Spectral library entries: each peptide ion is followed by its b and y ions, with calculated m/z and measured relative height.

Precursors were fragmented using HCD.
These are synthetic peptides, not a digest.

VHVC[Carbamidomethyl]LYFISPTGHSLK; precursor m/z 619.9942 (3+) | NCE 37
1. (147.113 m/z, 18) <y1>
2. (237.135 m/z, 57) <b2>
3. (260.197 m/z, 4) <y2>
4. (336.203 m/z, 43) <b3>
5. (347.229 m/z, 17) <y3>
6. (370.208 m/z, 38) <y7^2>
7. (413.725 m/z, 9) <y8^2>
8. (484.288 m/z, 16) <y4>
9. (496.234 m/z, 39) <b4>
10. (541.309 m/z, 28) <y5>
11. (609.318 m/z, 75) <b5>
12. (642.357 m/z, 30) <y6>
13. (739.410 m/z, 100) <y7>
14. (772.381 m/z, 92) <b6>
15. (826.442 m/z, 83) <y8>
16. (919.449 m/z, 50) <b7>
17. (939.526 m/z, 18) <y9>

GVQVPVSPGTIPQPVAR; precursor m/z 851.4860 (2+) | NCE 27
1. (157.097 m/z, 8) <b2>
2. (175.119 m/z, 2) <y1>
3. (246.156 m/z, 2) <y2>
4. (285.156 m/z, 100) <b3>
5. (384.224 m/z, 26) <b4>
6. (442.277 m/z, 6) <y4>
7. (481.277 m/z, 3) <b5>
8. (561.817 m/z, 8) <y11^2>
9. (580.345 m/z, 3) <b6>
10. (659.878 m/z, 35) <y13^2>
11. (667.389 m/z, 33) <y6>
12. (709.412 m/z, 8) <y14^2>
13. (773.441 m/z, 1) <y15^2>
14. (780.473 m/z, 3) <y7>
15. (881.520 m/z, 1) <y8>
16. (938.542 m/z, 2) <y9>
17. (1035.595 m/z, 38) <y10>
18. (1122.627 m/z, 14) <y11>
19. (1221.695 m/z, 4) <y12>
20. (1318.748 m/z, 82) <y13>
21. (1417.816 m/z, 2) <y14>

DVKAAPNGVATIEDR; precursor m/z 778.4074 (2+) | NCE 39
1. (175.119 m/z, 100) <y1>
2. (215.103 m/z, 8) <b2>
3. (290.146 m/z, 29) <y2>
4. (343.198 m/z, 8) <b3>
5. (414.235 m/z, 46) <b4>
6. (419.188 m/z, 10) <y3>
7. (485.272 m/z, 13) <b5>
8. (569.317 m/z, 7) <b12^2>
9. (633.320 m/z, 11) <y5>
10. (704.357 m/z, 19) <y6>
11. (860.447 m/z, 34) <y8>
12. (974.490 m/z, 9) <y9>
13. (1071.543 m/z, 97) <y10>
14. (1142.580 m/z, 36) <y11>
15. (1213.617 m/z, 31) <y12>

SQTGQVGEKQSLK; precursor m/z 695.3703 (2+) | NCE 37
1. (147.113 m/z, 24) <y1>
2. (216.098 m/z, 100) <b2>
3. (260.197 m/z, 9) <y2>
4. (317.146 m/z, 17) <b3>
5. (347.229 m/z, 20) <y3>
6. (374.167 m/z, 6) <b4>
7. (395.227 m/z, 1) <y7^2>
8. (444.761 m/z, 4) <y8^2>
9. (475.287 m/z, 18) <y4>
10. (502.226 m/z, 6) <b5>
11. (508.790 m/z, 2) <y9^2>
12. (537.301 m/z, 7) <y10^2>
13. (587.825 m/z, 11) <y11^2>
14. (601.294 m/z, 3) <b6>
15. (603.382 m/z, 28) <y5>
16. (658.315 m/z, 1) <b7>
17. (732.425 m/z, 7) <y6>
18. (789.446 m/z, 74) <y7>
19. (888.515 m/z, 44) <y8>
20. (915.453 m/z, 5) <b9>
21. (1016.573 m/z, 5) <y9>
22. (1043.512 m/z, 2) <b10>
23. (1073.595 m/z, 28) <y10>
24. (1130.544 m/z, 2) <b11>
25. (1174.643 m/z, 32) <y11>

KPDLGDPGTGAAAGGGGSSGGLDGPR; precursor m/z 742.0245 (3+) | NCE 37
1. (175.119 m/z, 9) <y1>
2. (226.155 m/z, 4) <b2>
3. (272.172 m/z, 3) <y2>
4. (329.193 m/z, 100) <y3>
5. (341.182 m/z, 2) <b3>
6. (379.693 m/z, 1) <y8^2>
7. (390.698 m/z, 2) <b8^2>
8. (423.209 m/z, 2) <y9^2>
9. (441.222 m/z, 3) <b9^2>
10. (444.220 m/z, 8) <y4>
11. (451.720 m/z, 4) <y10^2>
12. (454.266 m/z, 5) <b4>
13. (469.733 m/z, 11) <b10^2>
14. (505.251 m/z, 14) <b11^2>
15. (511.287 m/z, 3) <b5>
16. (537.252 m/z, 1) <y13^2>
17. (540.770 m/z, 8) <b12^2>
18. (557.304 m/z, 3) <y5>
19. (576.288 m/z, 2) <b13^2>
20. (614.326 m/z, 9) <y6>
21. (626.314 m/z, 34) <b6>
22. (671.347 m/z, 27) <y7>
23. (723.367 m/z, 1) <b7>
24. (758.379 m/z, 26) <y8>
25. (780.389 m/z, 5) <b8>
26. (845.411 m/z, 13) <y9>
27. (881.436 m/z, 5) <b9>
28. (902.433 m/z, 14) <y10>
29. (938.458 m/z, 17) <b10>
30. (959.454 m/z, 15) <y11>
31. (1009.495 m/z, 12) <b11>
32. (1016.476 m/z, 20) <y12>
33. (1073.497 m/z, 42) <y13>
34. (1080.532 m/z, 8) <b12>
35. (1144.534 m/z, 13) <y14>
36. (1151.569 m/z, 3) <b13>
37. (1215.571 m/z, 4) <y15>

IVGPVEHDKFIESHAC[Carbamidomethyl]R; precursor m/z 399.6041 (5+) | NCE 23
1. (175.119 m/z, 2) <y1>
2. (213.160 m/z, 12) <b2>
3. (270.181 m/z, 1) <b3>
4. (272.126 m/z, 5) <y4^2>
5. (315.642 m/z, 21) <y5^2>
6. (335.150 m/z, 5) <y2>
7. (340.496 m/z, 2) <y8^3>
8. (380.164 m/z, 6) <y6^2>
9. (383.194 m/z, 6) <y9^3>
10. (406.187 m/z, 16) <y3>
11. (421.536 m/z, 5) <y10^3>
12. (436.706 m/z, 11) <y7^2>
13. (467.223 m/z, 21) <y11^3>
14. (510.240 m/z, 41) <y8^2>
15. (543.260 m/z, 85) <y13^3>
16. (574.287 m/z, 6) <y9^2>
17. (575.611 m/z, 53) <y14^3>
18. (594.618 m/z, 100) <y15^3>
19. (630.278 m/z, 8) <y5>
20. (631.801 m/z, 6) <y10^2>
21. (700.330 m/z, 9) <y11^2>
22. (759.320 m/z, 7) <y6>
23. (764.852 m/z, 6) <y12^2>
24. (814.386 m/z, 2) <y13^2>
25. (872.404 m/z, 1) <y7>
26. (910.443 m/z, 1) <b16^2>
27. (1019.473 m/z, 1) <y8>